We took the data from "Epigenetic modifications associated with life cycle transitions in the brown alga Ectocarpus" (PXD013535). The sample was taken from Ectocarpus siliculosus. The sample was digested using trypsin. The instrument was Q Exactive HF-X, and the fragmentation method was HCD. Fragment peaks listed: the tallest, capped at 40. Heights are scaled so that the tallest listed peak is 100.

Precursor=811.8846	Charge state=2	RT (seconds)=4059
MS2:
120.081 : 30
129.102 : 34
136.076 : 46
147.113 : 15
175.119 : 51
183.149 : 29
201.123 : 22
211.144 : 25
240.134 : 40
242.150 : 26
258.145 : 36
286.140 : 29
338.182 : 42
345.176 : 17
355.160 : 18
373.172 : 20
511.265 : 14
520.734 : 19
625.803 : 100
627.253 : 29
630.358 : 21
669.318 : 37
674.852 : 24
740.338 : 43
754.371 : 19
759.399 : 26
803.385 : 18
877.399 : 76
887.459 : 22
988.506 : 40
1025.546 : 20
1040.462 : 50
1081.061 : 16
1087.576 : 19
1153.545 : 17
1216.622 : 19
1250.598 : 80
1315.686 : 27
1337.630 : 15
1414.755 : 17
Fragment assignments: {"175.119": "y1+ +R", "338.182": "y2+ +Y", "627.253": "y4+ +C[Carbamidomethyl]E", "740.338": "y5+ +L", "877.399": "y6+ +H", "1040.462": "y7+ +Y", "520.734": "y7++", "1153.545": "y8+ +L", "1250.598": "y9+ +P", "625.803": "y9++", "1337.630": "y10+ +S", "669.318": "y10++", "754.371": "y12++ +GL", "286.140": "b3+ +N[Deamidated]GL", "373.172": "b4+ +S", "355.160": "b4-H2O+", "258.145": "a3+", "345.176": "a4+", "183.149": "int. PL-CO", "201.123": "int. LS", "211.144": "int. PL", "511.265": "int. PLYH", "136.076": "immonium Y"}
Peptide call: N[Deamidated]GLSPLYHLC[Carbamidomethyl]EYR (prob. 0.99)
Modified residues: deamidation on N1 and carbamidomethylation on C10
Theoretical neutral mass: 1621.7559 Da
Mass error: -0.8 ppm
Matched intensity: 67%
Backbone bonds with an ion: 10 of 12
Protein: Large ribosomal subunit protein uL3c (rpl3, D1J752)
Residues: 72-84
Organism: Ectocarpus siliculosus
Order not shown by the fragments: G2-L3, C10-E11